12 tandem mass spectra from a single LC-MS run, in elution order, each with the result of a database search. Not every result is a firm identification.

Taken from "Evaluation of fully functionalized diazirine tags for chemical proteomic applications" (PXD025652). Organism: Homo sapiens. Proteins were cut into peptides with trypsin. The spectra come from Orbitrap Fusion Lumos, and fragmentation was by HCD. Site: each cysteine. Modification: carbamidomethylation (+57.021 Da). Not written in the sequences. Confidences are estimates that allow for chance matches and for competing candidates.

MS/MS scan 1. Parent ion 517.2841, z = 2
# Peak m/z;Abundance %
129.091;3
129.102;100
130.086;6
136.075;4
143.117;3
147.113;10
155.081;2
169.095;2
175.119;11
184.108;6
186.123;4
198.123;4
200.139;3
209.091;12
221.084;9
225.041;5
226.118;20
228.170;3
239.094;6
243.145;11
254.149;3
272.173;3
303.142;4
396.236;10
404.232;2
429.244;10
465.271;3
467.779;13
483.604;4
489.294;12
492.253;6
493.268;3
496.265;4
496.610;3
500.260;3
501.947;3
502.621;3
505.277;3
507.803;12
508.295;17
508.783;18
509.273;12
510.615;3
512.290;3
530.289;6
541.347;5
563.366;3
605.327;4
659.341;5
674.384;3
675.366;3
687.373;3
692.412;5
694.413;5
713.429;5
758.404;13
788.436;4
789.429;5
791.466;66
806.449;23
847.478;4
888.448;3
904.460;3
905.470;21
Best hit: KFVETPGQK
Confidence: fairly confident, 95%
Matched intensity: 31%; Bond coverage: 6 of 8; Taxon: Homo sapiens
Annotated peaks:
147.11,y1
429.24,y4
530.29,y5
659.34,y6
758.40,y7
905.47,y8
605.33,b5
129.10,y1-H2O
130.09,y1-NH3
512.29,y5-H2O
888.45,y8-NH3

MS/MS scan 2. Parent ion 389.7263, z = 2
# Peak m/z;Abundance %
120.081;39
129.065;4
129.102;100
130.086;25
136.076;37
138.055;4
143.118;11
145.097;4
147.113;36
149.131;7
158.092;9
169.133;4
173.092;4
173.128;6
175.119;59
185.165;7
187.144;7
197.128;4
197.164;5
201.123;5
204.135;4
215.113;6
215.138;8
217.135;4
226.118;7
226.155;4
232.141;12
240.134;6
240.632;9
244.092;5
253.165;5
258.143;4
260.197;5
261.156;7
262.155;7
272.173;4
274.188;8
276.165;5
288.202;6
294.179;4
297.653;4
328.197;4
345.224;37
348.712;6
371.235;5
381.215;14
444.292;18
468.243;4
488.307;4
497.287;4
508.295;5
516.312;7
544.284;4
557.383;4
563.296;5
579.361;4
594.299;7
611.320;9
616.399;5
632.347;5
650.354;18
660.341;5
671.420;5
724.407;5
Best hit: unassigned

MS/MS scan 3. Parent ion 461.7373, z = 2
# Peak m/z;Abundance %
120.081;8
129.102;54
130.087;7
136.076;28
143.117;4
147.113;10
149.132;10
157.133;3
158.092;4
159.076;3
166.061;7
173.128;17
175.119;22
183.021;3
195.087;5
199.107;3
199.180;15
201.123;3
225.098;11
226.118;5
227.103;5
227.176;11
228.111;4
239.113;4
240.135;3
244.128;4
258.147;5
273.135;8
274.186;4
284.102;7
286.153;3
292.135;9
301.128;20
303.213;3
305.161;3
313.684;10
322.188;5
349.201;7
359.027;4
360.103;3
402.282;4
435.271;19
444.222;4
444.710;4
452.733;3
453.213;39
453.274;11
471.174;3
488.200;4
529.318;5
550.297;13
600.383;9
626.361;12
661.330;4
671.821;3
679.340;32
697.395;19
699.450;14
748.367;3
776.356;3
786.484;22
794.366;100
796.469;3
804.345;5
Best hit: KDEDLFR
Confidence: fairly confident, 90%
Matched intensity: 35%; Bond coverage: 6 of 6; Taxon: Homo sapiens
Annotated peaks:
175.12,y1
322.19,y2
435.27,y3
550.30,y4
679.34,y5
794.37,y6
244.13,b2
488.20,b4
158.09,y1-NH3
305.16,y2-NH3
661.33,y5-H2O
776.36,y6-H2O
226.12,b2-H2O
227.10,b2-NH3
471.17,b4-NH3
452.73,prec-H2O 2+
360.10,internal DED
120.08,imm. F

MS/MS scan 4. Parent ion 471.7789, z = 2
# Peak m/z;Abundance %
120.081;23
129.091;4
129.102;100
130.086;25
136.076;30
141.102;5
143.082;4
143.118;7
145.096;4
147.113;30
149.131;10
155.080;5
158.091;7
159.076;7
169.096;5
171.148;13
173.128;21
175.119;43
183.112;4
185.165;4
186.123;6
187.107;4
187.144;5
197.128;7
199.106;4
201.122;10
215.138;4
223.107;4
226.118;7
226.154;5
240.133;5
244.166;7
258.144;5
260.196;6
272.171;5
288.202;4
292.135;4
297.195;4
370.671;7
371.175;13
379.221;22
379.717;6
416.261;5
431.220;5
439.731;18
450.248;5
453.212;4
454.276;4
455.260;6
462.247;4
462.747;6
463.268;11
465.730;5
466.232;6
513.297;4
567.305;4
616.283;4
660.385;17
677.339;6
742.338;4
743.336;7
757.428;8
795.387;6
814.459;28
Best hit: KGPPIQFR
Confidence: leaning, 75%
Alternatives: none of these [doubtful, 25%]
Annotated peaks:
175.12,y1
450.25,y3
660.39,y5
757.43,y6
379.22,y6 2+
814.46,y7
186.12,b2
158.09,y1-NH3
169.10,b2-NH3
463.27,prec-NH3 2+
120.08,imm. F

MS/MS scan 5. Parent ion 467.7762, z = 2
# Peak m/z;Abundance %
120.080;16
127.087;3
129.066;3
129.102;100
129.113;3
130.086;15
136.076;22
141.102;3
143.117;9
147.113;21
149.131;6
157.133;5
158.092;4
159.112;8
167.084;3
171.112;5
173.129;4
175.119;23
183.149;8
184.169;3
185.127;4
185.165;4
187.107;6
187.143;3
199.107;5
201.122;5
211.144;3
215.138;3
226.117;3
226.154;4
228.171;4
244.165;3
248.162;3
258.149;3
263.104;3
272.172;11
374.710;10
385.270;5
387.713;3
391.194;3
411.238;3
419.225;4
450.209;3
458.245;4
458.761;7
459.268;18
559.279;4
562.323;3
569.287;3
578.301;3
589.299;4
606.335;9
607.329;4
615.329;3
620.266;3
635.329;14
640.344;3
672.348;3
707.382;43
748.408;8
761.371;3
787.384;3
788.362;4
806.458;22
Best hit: KVTFGLNR
Confidence: fairly confident, 90%
Matched intensity: 28%; Bond coverage: 5 of 7; Taxon: Homo sapiens
Annotated peaks:
175.12,y1
459.27,y4
606.34,y5
707.38,y6
806.46,y7
228.17,b2
158.09,y1-NH3
211.14,b2-NH3
258.15,b5-H2O 2+
120.08,imm. F
129.11,imm. R

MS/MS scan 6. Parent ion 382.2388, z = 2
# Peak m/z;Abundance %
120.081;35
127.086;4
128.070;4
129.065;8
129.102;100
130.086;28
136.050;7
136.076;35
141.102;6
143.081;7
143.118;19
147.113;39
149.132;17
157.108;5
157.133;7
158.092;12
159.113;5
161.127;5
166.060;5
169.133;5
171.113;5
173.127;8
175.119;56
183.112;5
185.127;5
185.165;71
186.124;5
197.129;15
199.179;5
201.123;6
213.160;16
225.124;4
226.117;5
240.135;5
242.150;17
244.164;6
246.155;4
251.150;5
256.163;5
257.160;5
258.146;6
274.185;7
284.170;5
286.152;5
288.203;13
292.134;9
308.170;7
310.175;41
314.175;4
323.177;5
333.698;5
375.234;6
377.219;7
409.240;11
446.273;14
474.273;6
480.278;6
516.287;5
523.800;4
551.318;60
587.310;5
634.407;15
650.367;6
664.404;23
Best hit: VLAAVYK
Confidence: fairly confident, 95%
Matched intensity: 51%; Bond coverage: 6 of 6
Annotated peaks:
147.11,y1
310.18,y2
409.24,y3
480.28,y4
551.32,y5
664.40,y6
213.16,b2
129.10,y1-H2O
130.09,y1-NH3
185.17,a2
242.15,internal AAV
256.16,internal LAA
136.08,imm. Y

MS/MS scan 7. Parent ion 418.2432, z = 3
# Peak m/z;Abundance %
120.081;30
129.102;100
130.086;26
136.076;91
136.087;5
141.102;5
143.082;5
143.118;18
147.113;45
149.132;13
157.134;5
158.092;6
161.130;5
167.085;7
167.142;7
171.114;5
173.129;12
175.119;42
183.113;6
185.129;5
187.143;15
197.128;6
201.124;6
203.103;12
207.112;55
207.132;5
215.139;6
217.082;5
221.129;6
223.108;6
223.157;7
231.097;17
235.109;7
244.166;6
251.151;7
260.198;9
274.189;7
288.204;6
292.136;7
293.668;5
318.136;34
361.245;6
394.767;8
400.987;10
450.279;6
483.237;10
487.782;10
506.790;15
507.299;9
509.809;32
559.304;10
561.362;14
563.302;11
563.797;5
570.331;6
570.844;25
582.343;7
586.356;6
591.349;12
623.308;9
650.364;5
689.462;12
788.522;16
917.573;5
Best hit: AYTEVKTVTIK
Confidence: confident, 99%
Matched intensity: 49%; Bond coverage: 9 of 10; Taxon: Homo sapiens
Annotated peaks:
147.11,y1
260.20,y2
361.25,y3
561.36,y5
689.46,y6
788.52,y7
394.77,y7 2+
917.57,y8
509.81,y9 2+
591.35,y10 2+
235.11,b2
129.10,y1-H2O
130.09,y1-NH3
450.28,y8-H2O 2+
582.34,y10-H2O 2+
207.11,a2
136.08,imm. Y

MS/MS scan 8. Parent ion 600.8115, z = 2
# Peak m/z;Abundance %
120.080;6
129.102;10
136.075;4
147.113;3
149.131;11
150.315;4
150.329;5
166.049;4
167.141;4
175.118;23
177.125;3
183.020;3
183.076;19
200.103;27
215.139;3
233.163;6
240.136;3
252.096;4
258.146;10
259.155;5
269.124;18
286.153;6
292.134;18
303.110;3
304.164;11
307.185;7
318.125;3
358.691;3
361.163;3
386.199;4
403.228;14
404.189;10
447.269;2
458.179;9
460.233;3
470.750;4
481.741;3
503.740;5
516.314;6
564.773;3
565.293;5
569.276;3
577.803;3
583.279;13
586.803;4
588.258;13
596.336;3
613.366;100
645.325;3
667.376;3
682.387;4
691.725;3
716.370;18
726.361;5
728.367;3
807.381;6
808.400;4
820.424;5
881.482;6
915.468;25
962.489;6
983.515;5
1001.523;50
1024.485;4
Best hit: no confident match

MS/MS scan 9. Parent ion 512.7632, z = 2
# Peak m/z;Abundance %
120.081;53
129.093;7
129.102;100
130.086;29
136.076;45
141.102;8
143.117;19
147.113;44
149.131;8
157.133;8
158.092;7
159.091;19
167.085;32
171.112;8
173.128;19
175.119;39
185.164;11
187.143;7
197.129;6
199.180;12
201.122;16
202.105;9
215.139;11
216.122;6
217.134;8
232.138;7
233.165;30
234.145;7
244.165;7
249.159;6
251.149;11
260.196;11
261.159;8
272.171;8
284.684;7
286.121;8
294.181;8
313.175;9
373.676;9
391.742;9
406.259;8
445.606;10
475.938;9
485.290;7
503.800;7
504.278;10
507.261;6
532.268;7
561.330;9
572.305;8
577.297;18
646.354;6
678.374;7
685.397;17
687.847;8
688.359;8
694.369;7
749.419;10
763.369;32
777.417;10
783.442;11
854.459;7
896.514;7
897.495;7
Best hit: none found

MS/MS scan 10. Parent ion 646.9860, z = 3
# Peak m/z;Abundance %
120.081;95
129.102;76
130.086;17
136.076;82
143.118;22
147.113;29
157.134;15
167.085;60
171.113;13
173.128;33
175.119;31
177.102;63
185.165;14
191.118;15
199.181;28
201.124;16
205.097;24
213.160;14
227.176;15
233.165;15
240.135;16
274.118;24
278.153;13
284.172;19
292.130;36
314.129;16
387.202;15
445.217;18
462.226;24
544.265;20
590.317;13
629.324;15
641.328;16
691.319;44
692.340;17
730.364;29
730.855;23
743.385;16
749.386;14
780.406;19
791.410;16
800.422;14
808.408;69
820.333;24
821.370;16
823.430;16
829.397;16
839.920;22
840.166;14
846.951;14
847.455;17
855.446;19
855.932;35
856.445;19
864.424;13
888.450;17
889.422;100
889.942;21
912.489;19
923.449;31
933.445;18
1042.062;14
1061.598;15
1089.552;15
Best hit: GFLTIFEDVSGFGAWHR
Confidence: tentative, 40%
Alternatives: none of these [tentative, 60%]
Annotated peaks:
175.12,y1
205.10,b2
923.45,b8
177.10,a2
120.08,imm. F

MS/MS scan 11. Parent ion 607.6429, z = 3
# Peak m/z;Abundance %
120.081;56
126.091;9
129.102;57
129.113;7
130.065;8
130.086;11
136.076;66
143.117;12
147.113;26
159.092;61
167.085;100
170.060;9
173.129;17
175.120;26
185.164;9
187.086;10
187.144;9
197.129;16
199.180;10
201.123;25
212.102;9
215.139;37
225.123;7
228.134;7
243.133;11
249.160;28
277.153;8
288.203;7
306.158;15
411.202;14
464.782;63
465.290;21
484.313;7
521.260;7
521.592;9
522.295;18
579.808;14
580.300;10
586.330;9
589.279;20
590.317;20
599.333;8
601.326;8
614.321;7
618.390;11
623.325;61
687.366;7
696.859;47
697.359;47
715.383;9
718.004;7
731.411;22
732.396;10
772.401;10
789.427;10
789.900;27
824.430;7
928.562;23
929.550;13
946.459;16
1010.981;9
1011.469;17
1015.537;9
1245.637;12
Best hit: ELWFSDDPNVTKTLR
Confidence: confident, 99%
Matched intensity: 43%; Bond coverage: 9 of 14; Taxon: Homo sapiens
Annotated peaks:
175.12,y1
288.20,y2
618.39,y5
928.56,y8
464.78,y8 2+
522.30,y9 2+
579.81,y10 2+
1245.64,y11
623.33,y11 2+
696.86,y12 2+
789.90,y13 2+
243.13,b2
614.32,y11-H2O 2+
225.12,b2-H2O
411.20,b3-H2O
215.14,a2
120.08,imm. F
129.11,imm. R
159.09,imm. W
697.36,y12 2+ isotope

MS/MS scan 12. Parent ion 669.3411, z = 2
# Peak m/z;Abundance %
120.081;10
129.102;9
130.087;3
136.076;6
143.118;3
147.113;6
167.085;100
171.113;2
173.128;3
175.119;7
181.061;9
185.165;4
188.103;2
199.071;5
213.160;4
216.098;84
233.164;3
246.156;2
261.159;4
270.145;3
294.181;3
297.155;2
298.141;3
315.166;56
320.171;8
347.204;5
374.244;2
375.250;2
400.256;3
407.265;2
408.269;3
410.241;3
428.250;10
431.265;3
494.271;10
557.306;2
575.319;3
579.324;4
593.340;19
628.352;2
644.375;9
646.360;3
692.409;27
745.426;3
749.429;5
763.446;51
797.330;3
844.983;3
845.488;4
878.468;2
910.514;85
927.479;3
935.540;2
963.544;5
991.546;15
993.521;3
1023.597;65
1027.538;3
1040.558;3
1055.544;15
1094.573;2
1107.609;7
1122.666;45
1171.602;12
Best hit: unassigned
A peptide near this m/z would explain some peaks: SQVLFAVVFTAR (2+), giving y1 175.12, b2 216.10, y2 246.16, b3 315.17, y3 347.20, b4 428.25, y4 494.27, b5 575.32, y5 593.34, b6 646.36, y6 692.41, b7 745.43, y7 763.45, y8 910.51, y9 1023.60, y10 1122.67